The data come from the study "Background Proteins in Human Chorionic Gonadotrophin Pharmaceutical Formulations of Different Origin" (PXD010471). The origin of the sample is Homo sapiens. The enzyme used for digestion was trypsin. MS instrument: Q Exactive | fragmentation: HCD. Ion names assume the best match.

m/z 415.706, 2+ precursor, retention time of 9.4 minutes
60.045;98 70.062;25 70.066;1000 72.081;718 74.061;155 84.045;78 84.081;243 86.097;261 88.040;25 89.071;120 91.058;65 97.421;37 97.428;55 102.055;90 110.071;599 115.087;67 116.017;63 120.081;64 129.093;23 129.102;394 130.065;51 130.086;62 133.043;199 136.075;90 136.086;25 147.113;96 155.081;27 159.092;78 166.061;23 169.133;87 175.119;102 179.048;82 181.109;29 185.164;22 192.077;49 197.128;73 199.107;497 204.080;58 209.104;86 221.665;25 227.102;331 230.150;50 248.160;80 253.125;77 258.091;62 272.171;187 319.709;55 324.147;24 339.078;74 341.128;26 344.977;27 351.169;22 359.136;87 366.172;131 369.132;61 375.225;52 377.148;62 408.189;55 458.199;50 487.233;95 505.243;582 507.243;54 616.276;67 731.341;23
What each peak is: 70.066 (Imm-P) | 72.081 (Imm-V) | 74.061 (Imm-T) | 84.045 (Imm-E-H2O) | 84.081 (Imm-K-NH3) | 102.055 (Imm-E) | 129.102 (y1-H2O) | 130.086 (y1-NH3) | 147.113 (y1) | 169.133 (a2) | 197.128 (b2) | 230.150 (y2-H2O) | 248.160 (y2) | 253.125 (y5++) | 258.091 (int. PGC) | 351.169 (y3) | 359.136 (int. PGCT) | 366.172 (y7++) | 408.189 (y4) | 487.233 (y5-H2O) | 505.243 (y5) | 616.276 (y6-H2O) | 731.341 (y7)
Matches:
1. VPEPGCTK (prob. 0.99)
PTMs: none; Cleavages seen: 7 of 7; Protein match: Small proline-rich protein 3 (SPRR3, Q9UBC9); Residues the ladder does not order: none